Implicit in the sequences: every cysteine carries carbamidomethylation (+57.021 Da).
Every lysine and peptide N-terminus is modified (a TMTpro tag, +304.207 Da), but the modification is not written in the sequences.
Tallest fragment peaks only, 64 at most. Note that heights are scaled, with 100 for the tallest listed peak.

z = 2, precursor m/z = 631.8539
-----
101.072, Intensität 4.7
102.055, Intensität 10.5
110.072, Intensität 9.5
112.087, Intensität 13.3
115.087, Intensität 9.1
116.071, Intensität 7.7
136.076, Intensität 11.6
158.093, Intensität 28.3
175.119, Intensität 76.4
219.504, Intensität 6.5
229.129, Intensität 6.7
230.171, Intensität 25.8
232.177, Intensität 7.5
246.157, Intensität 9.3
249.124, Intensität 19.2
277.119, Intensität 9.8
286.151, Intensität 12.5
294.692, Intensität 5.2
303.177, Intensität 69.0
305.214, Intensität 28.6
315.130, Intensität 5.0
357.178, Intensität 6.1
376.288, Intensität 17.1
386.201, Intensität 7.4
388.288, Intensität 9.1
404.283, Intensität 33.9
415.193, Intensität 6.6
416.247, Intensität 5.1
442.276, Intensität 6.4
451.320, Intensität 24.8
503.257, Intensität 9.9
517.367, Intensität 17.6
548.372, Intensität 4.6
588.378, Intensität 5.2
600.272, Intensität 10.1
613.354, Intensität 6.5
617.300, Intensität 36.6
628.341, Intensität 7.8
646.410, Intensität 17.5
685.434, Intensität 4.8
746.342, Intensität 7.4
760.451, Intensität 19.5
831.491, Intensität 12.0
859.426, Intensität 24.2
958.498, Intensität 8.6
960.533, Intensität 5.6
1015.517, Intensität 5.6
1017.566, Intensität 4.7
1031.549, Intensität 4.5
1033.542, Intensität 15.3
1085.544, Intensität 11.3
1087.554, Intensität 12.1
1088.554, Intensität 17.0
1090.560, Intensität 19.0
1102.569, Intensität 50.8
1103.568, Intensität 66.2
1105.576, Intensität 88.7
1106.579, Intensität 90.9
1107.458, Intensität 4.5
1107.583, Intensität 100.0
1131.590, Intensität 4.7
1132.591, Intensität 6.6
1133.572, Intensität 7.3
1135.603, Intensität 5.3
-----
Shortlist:
#1 VIENAEGAR (prob. 99%)
PTMs: only the fixed ones
Formula: C47[13C]7H92N14[15N]2O18
Calculated monoisotopic mass: 1261.6951 Da
Error: -1.5 ppm
Bond coverage: 8 of 8
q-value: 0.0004
Precursor neutral mass: 1261.693 Da
Residues the ladder does not order: none
Peak assignments:
- 102.055: E immonium
- 112.087: R-NH3 immonium
- 158.093: y1-NH3
- 175.119: y1
- 229.129: y2-NH3
- 246.157: y2
- 286.151: y3-NH3
- 303.177: y3
- 305.214: intact tag
- 315.130: int ENA
- 357.178: int IEN
- 376.288: a1
- 404.283: b1
- 415.193: y4-NH3
- 503.257: y5
- 517.367: b2
- 600.272: y6-NH3
- 617.300: y6
- 646.410: b3
- 746.342: y7
- 760.451: b4
- 831.491: b5
- 859.426: y8
- 960.533: b6

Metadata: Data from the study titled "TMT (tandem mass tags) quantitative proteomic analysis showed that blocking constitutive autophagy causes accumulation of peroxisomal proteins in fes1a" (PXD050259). The sample was obtained from Arabidopsis thaliana. Sample details: material: seedlings; medium: MS solid medium. Proteolytic enzyme: trypsin. Run on Q Exactive HF, fragmented with HCD.